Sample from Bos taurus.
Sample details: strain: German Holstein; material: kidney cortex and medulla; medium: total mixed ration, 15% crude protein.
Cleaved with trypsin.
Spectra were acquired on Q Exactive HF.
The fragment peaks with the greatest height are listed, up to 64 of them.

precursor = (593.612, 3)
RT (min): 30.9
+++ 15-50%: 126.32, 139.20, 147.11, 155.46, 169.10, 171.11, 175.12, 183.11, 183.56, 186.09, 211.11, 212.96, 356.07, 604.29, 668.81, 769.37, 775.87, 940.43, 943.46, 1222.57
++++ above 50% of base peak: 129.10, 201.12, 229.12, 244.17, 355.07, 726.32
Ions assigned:
129.10 y1-H2O
201.12 a2
726.32 y12++
229.12 b2
668.81 y11++
147.11 y1
775.87 y13++
211.11 b2-H2O
604.29 y10++
Call: EVVDEDTDEEKETLK (very likely, 90%)
Modifications: none | Matched intensity: 47% | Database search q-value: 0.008 | Source protein: Rab GTPase-activating protein 1 (RABGAP1, F1N746) | Protein's organism: Bos taurus | Observed mass: 1777.814 Da | Order not shown by the fragments: E1-V2, D6-L14